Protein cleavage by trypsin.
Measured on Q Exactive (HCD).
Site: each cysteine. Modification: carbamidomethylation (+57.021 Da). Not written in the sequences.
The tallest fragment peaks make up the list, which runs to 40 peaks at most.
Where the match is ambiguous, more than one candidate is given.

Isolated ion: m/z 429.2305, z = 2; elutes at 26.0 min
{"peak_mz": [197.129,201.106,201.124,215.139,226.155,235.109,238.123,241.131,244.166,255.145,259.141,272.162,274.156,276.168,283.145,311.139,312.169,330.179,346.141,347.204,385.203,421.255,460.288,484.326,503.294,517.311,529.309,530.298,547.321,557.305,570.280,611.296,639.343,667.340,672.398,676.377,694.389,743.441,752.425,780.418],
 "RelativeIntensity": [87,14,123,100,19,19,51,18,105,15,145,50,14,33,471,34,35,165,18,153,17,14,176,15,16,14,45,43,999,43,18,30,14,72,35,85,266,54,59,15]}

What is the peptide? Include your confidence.
YFSLATR, 99%

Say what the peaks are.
[(201.124, "internal SL"), (235.109, "internal FS"), (259.141, "y(2)-NH3"), (272.162, "internal SLA"), (276.168, "y(2)"), (283.145, "a(2)"), (311.139, "b(2)"), (330.179, "y(3)-NH3"), (347.204, "y(3)"), (460.288, "y(4)"), (529.309, "y(5)-H2O"), (530.298, "y(5)-NH3"), (547.321, "y(5)"), (676.377, "y(6)-H2O"), (694.389, "y(6)")]

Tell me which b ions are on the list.
b2.